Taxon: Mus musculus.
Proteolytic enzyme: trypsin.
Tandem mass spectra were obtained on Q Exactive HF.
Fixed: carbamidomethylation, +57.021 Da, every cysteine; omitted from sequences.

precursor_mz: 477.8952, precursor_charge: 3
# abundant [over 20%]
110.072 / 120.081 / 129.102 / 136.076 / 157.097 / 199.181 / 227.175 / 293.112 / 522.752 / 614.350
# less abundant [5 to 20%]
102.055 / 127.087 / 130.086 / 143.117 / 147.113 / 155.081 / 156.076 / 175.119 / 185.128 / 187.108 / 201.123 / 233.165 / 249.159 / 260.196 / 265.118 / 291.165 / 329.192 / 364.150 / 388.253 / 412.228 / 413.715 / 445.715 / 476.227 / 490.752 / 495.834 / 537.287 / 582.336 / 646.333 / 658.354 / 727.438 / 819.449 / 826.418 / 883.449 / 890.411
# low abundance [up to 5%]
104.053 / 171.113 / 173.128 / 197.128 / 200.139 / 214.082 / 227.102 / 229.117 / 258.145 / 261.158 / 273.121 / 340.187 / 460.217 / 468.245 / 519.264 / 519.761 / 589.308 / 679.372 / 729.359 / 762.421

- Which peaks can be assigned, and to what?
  [(175.119, "y1 +R"), (329.192, "y3 +GP"), (476.227, "y4 +M(ox)"), (589.308, "y5 +L"), (646.333, "y6 +G"), (890.411, "y8 +PM(ox)"), (445.715, "y8^2"), (522.752, "y10^2 +PG"), (157.097, "b2 +GV"), (412.228, "y4-CH4SO"), (582.336, "y6-CH4SO"), (826.418, "y8-CH4SO"), (413.715, "y8-CH4SO^2"), (883.449, "y9-CH4SO"), (490.752, "y10-CH4SO^2"), (129.102, "a2"), (104.053, "imm(M)")]

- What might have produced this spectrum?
  GVSSGPGPM(ox)GLM(ox)GPR 0.99

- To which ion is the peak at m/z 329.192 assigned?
  The peak at m/z 329.192 comes from y3, that is, the last 3 residues (GPR), charge 1+.